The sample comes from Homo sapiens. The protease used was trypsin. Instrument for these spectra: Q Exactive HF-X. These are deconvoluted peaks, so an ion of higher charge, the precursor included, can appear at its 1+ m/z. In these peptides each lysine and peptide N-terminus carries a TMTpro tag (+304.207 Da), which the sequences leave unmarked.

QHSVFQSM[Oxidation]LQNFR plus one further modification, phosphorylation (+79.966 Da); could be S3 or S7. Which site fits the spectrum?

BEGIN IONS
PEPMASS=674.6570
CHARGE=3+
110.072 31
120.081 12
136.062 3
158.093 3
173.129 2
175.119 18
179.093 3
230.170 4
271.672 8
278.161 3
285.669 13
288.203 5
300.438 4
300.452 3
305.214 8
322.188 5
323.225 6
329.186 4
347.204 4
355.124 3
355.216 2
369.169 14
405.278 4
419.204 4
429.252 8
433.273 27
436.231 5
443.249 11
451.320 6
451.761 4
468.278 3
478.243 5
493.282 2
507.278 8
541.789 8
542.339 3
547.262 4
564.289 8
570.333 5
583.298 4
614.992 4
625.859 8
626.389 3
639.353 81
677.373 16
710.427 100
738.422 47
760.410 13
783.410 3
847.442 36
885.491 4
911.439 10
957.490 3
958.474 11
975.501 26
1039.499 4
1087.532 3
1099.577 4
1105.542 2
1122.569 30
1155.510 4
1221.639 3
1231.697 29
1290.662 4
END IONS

Putting the modification on S3 matches b3++ at 369.169, y7 at 911.439 and y8 at 1039.499; putting it on S7 does not. S3 carries the modification: QHS[Phospho]VFQSM[Oxidation]LQNFR.

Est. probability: 0.99
Explained peaks: y1 at 175.12, y2 at 322.19, y3 at 436.23, y4 at 564.29, y5 at 677.37, y7 at 911.44, y8 at 1039.50, b1 at 433.27, b2 at 570.33, b2++ at 285.67, b3++ at 369.17, y1-NH3 at 158.09, y3-NH3 at 419.20, y4-NH3 at 547.26, y6-CH4SO at 760.41, y7-CH4SO at 847.44, y8-CH4SO at 975.50, y9-CH4SO at 1122.57, y10-CH4SO at 1221.64, b3-H3PO4 at 639.35, b4-H3PO4 at 738.42, b5-H3PO4 at 885.49, b5-H3PO4++ at 443.25, b6-H3PO4++ at 507.28, a1 at 405.28, a2 at 542.34, imm H at 110.07, imm F at 120.08, tag ion at 305.21